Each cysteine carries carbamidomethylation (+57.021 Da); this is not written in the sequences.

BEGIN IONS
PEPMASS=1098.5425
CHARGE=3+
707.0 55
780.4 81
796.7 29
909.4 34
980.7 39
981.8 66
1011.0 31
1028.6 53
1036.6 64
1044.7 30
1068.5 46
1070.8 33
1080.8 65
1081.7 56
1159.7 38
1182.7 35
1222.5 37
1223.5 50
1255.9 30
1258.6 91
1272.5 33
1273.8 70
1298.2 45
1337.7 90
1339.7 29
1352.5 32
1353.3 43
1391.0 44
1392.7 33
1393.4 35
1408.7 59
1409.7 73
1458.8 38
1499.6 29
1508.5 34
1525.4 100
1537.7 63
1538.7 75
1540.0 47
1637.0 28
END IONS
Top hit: LK[+4.0251]PGDWSQQDIGTNLVEADNQAEWTDVQK[+4.0251]
Confidence in the match: 0.90
Competing matches: -
Modified residues: a SILAC label on K2 and a SILAC label on K29; Molecular formula: C142H209[2H]8N39O51; Mass error: -0.9 ppm; From protein: tRNA (guanosine(18)-2'-O)-methyltransferase TARBP1 (TARBP1, Q13395); Residues: 1404-1432; Protein's organism: Homo sapiens; Neutral mass: 3292.606 Da; Residues whose order the peaks leave open: L1-Q9, G12-L15, N20-Q21, W24-D26, Q28-K29
Labelled peaks: 780.4 (y6); 909.4 (y7); 980.7 (y8); 1222.5 (y10); 1337.7 (y11); 1408.7 (y12); 1537.7 (y13); 1637.0 (y14); 1068.5 (y19²⁺); 1044.7 (b9); 1159.7 (b10); 1272.5 (b11); 1036.6 (b19²⁺); 1458.8 (b26²⁺); 1508.5 (b27²⁺); 1255.9 (b11-NH3); 1499.6 (b27-H2O²⁺ or b27-NH3²⁺); 1538.7 (y13 isotope)

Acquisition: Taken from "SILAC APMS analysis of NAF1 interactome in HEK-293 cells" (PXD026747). Sample: Homo sapiens. The sample: strain: Flp-In T-REx 293; material: cells; time: 3 h induction. Digestion of the proteins employed trypsin. Acquisition was done on LTQ Orbitrap Elite. Fragment tolerance: 0.5 m/z.